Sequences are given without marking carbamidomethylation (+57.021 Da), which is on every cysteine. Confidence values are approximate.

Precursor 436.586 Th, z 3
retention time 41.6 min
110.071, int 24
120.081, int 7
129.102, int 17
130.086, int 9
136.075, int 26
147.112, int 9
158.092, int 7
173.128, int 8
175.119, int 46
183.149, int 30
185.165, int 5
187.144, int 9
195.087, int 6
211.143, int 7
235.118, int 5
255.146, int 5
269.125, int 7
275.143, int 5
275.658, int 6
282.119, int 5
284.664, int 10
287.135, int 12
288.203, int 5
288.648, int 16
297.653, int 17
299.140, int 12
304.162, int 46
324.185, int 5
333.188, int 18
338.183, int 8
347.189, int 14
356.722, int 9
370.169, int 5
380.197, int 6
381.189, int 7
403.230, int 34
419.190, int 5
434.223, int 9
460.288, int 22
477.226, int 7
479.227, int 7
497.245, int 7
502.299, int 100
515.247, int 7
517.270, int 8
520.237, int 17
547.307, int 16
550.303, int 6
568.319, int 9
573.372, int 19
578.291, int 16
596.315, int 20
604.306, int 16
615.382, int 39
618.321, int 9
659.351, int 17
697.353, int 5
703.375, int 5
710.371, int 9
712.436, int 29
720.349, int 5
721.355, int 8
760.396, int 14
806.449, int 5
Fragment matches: 110.071 is Imm-H, 158.092 is y1-NH3, 175.119 is y1, 183.149 is PI-CO internal, 195.087 is HG internal, 211.143 is PI internal, 282.119 is SHG internal, 287.135 is y2-NH3, 304.162 is y2, 338.183 is b7-H2O^2, 347.189 is b7^2, 356.722 is y6^2, 381.189 is HGSV internal, 403.230 is y3, 497.245 is b5, 502.299 is y4, 568.319 is a6, 596.315 is b6, 615.382 is y5, 712.436 is y6, 806.449 is b8
First choice: KSHGSVPIVVER (very strong, 99%)
Modified residues: none
Formula: C57H98N18O17
Calculated monoisotopic mass: 1306.7357 Da
Share of listed intensity explained: 51%
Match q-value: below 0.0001
From protein: Zinc metalloprotease Rip1 (rip1, P9WHS3)
Position in protein: 190-201
Likely also present: KGDDVASITDER [z=3] - 419.190 is y3, 515.247 is b5, 520.237 is y4, 720.349 is y6

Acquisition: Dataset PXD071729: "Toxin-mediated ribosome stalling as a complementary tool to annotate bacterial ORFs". The sample under study is from Mycobacterium tuberculosis H37Rv. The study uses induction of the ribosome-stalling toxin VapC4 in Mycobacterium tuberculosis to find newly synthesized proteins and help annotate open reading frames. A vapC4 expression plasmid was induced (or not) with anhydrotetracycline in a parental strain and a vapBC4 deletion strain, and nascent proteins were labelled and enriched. enzyme=trypsin. Spectra from Orbitrap Eclipse.